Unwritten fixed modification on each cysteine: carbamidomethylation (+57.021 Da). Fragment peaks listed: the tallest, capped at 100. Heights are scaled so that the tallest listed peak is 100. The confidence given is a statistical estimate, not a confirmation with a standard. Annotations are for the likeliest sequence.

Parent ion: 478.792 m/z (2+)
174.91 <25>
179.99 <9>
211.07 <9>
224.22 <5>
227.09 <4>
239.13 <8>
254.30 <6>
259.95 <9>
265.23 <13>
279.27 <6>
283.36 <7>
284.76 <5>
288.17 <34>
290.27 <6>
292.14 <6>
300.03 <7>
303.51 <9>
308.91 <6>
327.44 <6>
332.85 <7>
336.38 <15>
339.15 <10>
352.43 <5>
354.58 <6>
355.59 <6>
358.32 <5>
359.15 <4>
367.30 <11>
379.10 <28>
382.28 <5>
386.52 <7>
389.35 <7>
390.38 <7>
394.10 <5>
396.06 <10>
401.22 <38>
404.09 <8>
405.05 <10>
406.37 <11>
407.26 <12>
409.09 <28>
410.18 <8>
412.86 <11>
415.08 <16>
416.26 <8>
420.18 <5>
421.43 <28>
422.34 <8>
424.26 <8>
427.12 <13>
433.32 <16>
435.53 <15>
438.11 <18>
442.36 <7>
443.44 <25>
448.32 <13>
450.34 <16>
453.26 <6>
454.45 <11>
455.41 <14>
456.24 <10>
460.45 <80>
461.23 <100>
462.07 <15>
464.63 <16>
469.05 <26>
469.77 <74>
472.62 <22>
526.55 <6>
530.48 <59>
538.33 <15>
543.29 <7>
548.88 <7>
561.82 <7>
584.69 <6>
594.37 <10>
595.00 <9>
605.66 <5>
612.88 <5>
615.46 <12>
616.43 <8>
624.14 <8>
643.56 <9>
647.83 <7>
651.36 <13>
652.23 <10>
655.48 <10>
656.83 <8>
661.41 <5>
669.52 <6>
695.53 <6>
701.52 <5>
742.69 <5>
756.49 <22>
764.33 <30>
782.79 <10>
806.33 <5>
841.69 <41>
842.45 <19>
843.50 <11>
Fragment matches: y(2) at 288.17; y(3) at 401.22; precursor-H2O^2+ at 469.77; y(4) at 530.48; b(5)-H2O at 538.33; b(6)-H2O at 651.36; y(6) at 756.49
Peptide matches:
  EALLELLR (confidence 0.80)

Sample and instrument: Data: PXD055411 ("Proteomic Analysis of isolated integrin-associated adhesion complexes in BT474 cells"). Species of origin: Homo sapiens. Sample conditions: strain: BT474; material: isolated integrin-associated adhesion complexes. Run on LTQ FT. MS2 resolution: low (0.5 m/z tolerance).